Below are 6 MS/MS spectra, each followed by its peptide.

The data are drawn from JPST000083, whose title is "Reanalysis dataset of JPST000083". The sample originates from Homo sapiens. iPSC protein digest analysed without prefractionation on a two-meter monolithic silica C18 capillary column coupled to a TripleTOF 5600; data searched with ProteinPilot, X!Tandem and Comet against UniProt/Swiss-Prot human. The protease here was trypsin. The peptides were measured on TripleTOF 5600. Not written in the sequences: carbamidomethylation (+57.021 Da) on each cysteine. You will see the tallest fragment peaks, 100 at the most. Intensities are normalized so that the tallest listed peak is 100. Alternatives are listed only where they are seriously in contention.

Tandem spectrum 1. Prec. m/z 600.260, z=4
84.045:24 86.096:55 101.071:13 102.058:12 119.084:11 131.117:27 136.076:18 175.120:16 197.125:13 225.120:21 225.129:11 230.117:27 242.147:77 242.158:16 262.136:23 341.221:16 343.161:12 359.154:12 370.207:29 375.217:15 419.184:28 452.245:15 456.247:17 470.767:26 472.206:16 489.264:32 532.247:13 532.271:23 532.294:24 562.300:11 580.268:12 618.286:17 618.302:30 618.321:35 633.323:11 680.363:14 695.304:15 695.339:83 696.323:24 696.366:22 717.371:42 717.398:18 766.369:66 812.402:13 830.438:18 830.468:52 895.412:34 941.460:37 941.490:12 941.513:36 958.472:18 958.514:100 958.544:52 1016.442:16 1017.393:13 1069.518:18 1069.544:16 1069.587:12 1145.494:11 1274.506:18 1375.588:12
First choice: TQEEGEERAESEQEAYLRED
Match probability: 90%
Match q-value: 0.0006
Order taken from the database: T1-Q2, E4-E12, R18-D20
Peak assignments: 84.045 immonium E-H2O; 86.096 immonium L/I; 101.071 immonium Q; 136.076 immonium Y; 230.117 b2; 359.154 b3; 419.184 y3; 532.271 y4; 562.300 internal YLRE; 695.339 y5; 766.369 y6; 895.412 y7; 1375.588 b12

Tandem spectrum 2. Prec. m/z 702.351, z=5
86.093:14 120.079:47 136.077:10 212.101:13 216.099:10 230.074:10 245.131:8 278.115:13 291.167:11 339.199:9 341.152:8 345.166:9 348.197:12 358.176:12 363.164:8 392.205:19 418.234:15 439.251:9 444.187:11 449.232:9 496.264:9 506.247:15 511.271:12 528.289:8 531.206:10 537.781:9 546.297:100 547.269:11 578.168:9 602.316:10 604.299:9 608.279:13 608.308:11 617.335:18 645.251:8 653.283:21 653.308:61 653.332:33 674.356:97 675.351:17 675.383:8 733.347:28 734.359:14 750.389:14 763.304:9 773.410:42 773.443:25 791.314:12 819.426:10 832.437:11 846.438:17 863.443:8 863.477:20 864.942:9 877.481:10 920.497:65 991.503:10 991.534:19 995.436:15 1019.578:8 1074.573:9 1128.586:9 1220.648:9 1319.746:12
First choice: FPFFNPIQTQVFNTVYNSDDNVFVGAPTGSGK
Match probability: 90%
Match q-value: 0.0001
Order taken from the database: F1-P2, F3-N5, P6-I7, T9-V22, T28-G29, S30-K32
Peak assignments: 86.093 immonium L/I; 120.079 immonium F; 136.077 immonium Y; 216.099 internal NT; 245.131 b2; 278.115 internal YN; 291.167 y3; 358.176 internal QTQ; 363.164 internal FNT; 449.232 y5; 546.297 y6; 617.335 y7; 653.308 b5; 674.356 y8; 733.347 b6-NH3; 773.410 y9; 863.443 b7; 920.497 y10; 991.503 b8

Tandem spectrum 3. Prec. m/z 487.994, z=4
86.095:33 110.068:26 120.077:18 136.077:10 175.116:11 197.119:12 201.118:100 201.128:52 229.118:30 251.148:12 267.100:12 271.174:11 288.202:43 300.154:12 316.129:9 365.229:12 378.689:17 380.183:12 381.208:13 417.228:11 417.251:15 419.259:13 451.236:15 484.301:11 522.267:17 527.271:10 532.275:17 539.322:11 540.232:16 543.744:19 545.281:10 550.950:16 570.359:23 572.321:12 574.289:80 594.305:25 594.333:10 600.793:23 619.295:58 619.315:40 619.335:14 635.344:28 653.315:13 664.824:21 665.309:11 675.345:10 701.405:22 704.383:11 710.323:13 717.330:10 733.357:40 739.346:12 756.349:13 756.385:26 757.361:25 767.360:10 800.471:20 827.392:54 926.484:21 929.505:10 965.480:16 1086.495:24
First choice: DLAALHEICVAHSDELR
Match probability: 99%
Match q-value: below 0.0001
Order taken from the database: D1-L2, A4-L5, E7-I8
Peak assignments: 86.095 immonium L/I; 175.116 y1; 229.118 b2; 251.148 internal LH; 271.174 y2-NH3; 288.202 y2; 300.154 b3; 378.689 y6++; 417.251 y3; 532.275 y4; 543.744 y9++; 574.289 y15+++; 619.295 y5; 664.824 y11++; 733.357 y12++; 739.346 y6-NH3; 756.349 y6; 827.392 y7; 926.484 y8; 1086.495 y9

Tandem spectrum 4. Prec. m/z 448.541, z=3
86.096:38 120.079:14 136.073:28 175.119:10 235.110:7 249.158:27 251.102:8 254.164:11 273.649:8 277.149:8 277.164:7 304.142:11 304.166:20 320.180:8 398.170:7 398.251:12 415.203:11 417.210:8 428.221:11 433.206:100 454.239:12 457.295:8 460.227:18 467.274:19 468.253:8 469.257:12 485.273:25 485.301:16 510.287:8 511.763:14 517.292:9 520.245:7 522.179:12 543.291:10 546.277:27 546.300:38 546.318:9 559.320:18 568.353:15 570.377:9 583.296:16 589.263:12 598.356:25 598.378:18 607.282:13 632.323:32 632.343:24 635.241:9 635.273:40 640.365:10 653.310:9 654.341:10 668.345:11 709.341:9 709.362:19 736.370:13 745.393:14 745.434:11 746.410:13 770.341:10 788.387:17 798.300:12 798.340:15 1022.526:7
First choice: LYGDADYLEER
Match probability: 99%
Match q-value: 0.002
Order taken from the database: L1-A5
Peak assignments: 86.096 immonium L/I; 136.073 immonium Y; 175.119 y1; 249.158 a2; 273.649 y4++; 304.166 y2; 415.203 y3-H2O; 433.206 y3; 520.245 b5; 546.300 y4; 635.273 b6; 709.341 y5; 770.341 a7; 798.340 b7

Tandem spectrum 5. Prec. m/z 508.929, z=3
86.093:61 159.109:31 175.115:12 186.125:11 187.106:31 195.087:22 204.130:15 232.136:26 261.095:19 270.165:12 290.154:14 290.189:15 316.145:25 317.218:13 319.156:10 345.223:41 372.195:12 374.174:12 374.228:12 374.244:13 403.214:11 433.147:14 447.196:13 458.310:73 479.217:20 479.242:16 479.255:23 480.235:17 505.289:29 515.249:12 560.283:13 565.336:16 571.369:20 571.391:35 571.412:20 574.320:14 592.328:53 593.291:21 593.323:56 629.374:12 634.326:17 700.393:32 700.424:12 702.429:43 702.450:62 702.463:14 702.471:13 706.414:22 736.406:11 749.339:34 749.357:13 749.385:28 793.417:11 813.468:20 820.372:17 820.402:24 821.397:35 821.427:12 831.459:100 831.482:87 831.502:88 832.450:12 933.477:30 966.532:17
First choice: HGLNGILADEMGLGK
Match probability: 90%
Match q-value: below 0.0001
Order taken from the database: H1-G2, L3-G5, G14-K15
Peak assignments: 186.125 y2-H2O; 187.106 y2-NH3; 195.087 b2; 204.130 y2; 317.218 y3; 374.244 y4; 479.242 b5; 505.289 y5; 574.320 b6-H2O; 592.328 b6; 634.326 y6; 749.357 y7; 820.372 y8; 933.477 y9

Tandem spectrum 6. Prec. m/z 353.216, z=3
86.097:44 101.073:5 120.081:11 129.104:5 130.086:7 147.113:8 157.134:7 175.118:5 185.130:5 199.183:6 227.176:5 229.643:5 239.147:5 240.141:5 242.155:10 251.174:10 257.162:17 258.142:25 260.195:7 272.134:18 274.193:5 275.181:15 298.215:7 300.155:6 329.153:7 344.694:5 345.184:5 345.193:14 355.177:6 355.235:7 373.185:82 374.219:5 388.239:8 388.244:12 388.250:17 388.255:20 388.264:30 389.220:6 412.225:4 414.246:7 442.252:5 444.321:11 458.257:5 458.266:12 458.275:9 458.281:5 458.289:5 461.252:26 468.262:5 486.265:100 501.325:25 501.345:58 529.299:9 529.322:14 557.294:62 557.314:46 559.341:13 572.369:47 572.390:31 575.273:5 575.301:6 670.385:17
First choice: RDTLALLQK
Match probability: 99%
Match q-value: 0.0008
Order taken from the database: R1-D2, L7-Q8
Peak assignments: 86.097 immonium L/I; 129.104 y1-H2O; 130.086 y1-NH3; 147.113 y1; 157.134 internal LA-CO; 185.130 internal LA; 227.176 internal LL; 251.174 y4++; 257.162 y2-H2O; 258.142 y2-NH3; 272.134 b2; 298.215 internal LAL; 345.184 a3; 355.177 b3-H2O; 355.235 internal LLQ; 373.185 b3; 388.255 y3; 458.275 a4; 468.262 b4-H2O; 486.265 b4; 501.345 y4; 529.322 prec++; 557.314 b5; 572.369 y5; 670.385 b6